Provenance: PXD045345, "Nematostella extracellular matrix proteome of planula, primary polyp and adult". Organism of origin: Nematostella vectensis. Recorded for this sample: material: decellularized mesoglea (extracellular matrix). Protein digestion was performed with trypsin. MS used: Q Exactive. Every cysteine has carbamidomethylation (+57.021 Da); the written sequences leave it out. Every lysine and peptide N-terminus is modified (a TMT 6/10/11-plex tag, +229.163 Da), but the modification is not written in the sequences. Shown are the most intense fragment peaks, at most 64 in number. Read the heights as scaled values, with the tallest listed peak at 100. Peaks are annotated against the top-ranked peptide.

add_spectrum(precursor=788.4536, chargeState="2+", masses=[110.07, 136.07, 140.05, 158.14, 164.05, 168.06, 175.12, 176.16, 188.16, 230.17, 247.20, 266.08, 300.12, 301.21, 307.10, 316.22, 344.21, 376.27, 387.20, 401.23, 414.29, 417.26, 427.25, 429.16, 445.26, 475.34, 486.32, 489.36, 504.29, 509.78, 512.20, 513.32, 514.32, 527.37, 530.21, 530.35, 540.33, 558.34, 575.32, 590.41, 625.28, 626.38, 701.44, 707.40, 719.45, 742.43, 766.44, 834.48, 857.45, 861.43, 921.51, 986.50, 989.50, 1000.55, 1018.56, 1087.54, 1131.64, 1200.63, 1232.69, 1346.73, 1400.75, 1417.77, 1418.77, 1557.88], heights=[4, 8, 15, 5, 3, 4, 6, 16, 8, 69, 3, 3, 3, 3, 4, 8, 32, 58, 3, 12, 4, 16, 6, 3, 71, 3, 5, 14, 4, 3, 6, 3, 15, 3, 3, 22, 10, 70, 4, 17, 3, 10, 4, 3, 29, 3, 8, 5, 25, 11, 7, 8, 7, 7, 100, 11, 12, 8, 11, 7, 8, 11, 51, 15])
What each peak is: 376.27 [y1 +K], 489.36 [y2 +I], 590.41 [y3 +T], 719.45 [y4 +E], 834.48 [y5 +D], 921.51 [y6 +S], 1018.56 [y7 +P], 509.78 [y7++], 1131.64 [y8 +L], 1232.69 [y9 +T], 344.21 [b1 +N], 445.26 [b2 +T], 558.34 [b3 +L], 742.43 [b5 +PS], 857.45 [b6 +D], 986.50 [b7 +E], 1087.54 [b8 +T], 1200.63 [b9 +I], 701.44 [y4-H2O], 1000.55 [y7-H2O], 427.25 [b2-H2O], 540.33 [b3-H2O], 316.22 [a1], 417.26 [a2], 530.35 [a3], 300.12 [int PSD], 429.16 [int PSDE], 530.21 [int PSDET], 230.17 [cleaved tag]
Potential peptides:
- NTLPSDETIK | confident, 99%
Modified residues: only the fixed ones; Formula: C63[13C]8H120N14[15N]2O23; Precursor mass error: +0.3 ppm; Explained intensity: 70%; Cleavages seen: 9 of 9; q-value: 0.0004; Taxon: Nematostella vectensis; Measured neutral mass: 1574.893 Da